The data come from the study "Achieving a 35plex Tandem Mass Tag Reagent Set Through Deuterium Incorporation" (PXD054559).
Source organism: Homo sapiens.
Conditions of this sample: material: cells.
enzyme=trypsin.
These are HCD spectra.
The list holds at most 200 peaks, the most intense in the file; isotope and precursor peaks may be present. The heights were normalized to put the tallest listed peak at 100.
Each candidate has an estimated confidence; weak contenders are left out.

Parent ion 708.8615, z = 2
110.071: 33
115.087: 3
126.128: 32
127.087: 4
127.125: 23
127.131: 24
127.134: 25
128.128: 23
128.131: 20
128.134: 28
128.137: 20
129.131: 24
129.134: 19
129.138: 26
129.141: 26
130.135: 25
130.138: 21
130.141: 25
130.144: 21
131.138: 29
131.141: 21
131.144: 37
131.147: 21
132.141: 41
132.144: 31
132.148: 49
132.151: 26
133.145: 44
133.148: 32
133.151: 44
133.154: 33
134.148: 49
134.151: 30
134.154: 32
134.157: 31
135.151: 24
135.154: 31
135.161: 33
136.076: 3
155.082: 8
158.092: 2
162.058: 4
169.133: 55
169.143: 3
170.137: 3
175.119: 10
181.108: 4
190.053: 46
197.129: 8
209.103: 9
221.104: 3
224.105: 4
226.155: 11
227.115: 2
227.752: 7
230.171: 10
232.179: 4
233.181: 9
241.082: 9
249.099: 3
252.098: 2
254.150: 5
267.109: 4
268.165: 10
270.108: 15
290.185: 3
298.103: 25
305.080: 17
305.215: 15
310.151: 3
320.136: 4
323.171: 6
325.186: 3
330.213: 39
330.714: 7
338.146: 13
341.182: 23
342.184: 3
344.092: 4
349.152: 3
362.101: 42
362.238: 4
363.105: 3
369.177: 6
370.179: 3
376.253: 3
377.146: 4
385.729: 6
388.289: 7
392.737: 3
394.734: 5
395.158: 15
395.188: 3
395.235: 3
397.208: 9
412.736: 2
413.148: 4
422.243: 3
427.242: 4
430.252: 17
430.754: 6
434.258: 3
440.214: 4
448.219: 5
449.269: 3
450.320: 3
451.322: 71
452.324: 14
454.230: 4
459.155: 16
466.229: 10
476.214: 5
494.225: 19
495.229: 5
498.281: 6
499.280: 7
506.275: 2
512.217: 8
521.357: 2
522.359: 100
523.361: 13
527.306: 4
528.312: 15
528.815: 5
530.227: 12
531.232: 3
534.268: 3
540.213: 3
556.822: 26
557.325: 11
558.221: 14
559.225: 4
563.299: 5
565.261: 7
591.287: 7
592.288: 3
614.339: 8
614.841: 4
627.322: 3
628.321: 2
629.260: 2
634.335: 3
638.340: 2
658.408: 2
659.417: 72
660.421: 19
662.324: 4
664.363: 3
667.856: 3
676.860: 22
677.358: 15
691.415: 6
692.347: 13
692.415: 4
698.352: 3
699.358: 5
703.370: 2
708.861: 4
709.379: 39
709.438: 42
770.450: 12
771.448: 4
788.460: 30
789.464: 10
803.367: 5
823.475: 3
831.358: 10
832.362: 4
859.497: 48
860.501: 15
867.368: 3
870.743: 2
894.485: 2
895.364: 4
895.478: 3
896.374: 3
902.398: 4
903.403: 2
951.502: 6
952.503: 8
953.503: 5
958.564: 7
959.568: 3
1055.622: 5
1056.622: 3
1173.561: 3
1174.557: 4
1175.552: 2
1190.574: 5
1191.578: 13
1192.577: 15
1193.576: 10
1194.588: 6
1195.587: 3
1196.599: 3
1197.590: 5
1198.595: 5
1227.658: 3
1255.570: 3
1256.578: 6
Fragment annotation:
451.322: y1 +K(tmtpro)
522.359: y2 +A
659.417: y3 +H
788.460: y4 +E
859.497: y5 +A
430.252: y5++
958.564: y6 +V
1055.622: y7 +P
528.312: y7++
556.822: y8++ +G
1227.658: y9 +D
614.339: y9++
190.053: b1 +(ac)-M(ox)
305.080: b2 +D
362.101: b3 +G
459.155: b4 +P
558.221: b5 +V
629.260: b6 +A
895.364: b8 +EH
770.450: y4-H2O
241.082: b2-CH4SO
298.103: b3-CH4SO
344.092: b3-H2O
395.158: b4-CH4SO
494.225: b5-CH4SO
540.213: b5-H2O
565.261: b6-CH4SO
902.398: b9-CH4SO
162.058: a1
530.227: a5
867.368: a8
676.860: p-CH4SO++
708.861: p++
127.087: internal GP-CO
155.082: internal GP
169.133: internal PV-CO
181.108: internal HA-CO
197.129: internal PV
209.103: internal HA
249.099: internal EH-H2O
254.150: internal GPV
267.109: internal EH
268.165: internal PVA
270.108: internal DGP
320.136: internal AEH-H2O
325.186: internal GPVA
338.146: internal AEH
369.177: internal DGPV
397.208: internal PVAE
534.268: internal PVAEH
110.071: immonium H
305.215: cleaved tag
126.128: reporter
127.125: reporter
127.131: reporter
127.134: reporter
128.128: reporter
128.131: reporter
128.134: reporter
128.137: reporter
129.131: reporter
129.134: reporter
129.138: reporter
129.141: reporter
130.135: reporter
130.138: reporter
130.141: reporter
130.144: reporter
131.138: reporter
131.141: reporter
131.144: reporter
131.147: reporter
132.141: reporter
132.144: reporter
132.148: reporter
132.151: reporter
133.145: reporter
133.148: reporter
133.151: reporter
133.154: reporter
134.148: reporter
134.151: reporter
134.154: reporter
134.157: reporter
135.151: reporter
135.154: reporter
135.161: reporter
170.137: internal PV-CO isotope
363.105: b3 isotope
370.179: internal DGPV isotope
430.754: y5++ isotope
452.324: y1 isotope
495.229: b5-CH4SO isotope
523.361: y2 isotope
528.815: y7++ isotope
531.232: a5 isotope
557.325: y8++ isotope
559.225: b5 isotope
614.841: y9++ isotope
660.421: y3 isotope
677.358: p-CH4SO++ isotope
771.448: y4-H2O isotope
789.464: y4 isotope
860.501: y5 isotope
896.374: b8 isotope
903.403: b9-CH4SO isotope
959.568: y6 isotope
1056.622: y7 isotope
Candidates, best first:
#1 (ac)-M(ox)DGPVAEHAK(tmtpro) | 99%
Elemental formula: C54[13C]7H98N14[15N]2O20S; Monoisotopic mass: 1415.7040 Da; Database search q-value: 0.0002; Protein: Serine dehydratase-like (SDSL, Q96GA7); Protein positions: 1-10; Precursor neutral mass: 1415.708 Da; Residues whose order the peaks leave open: none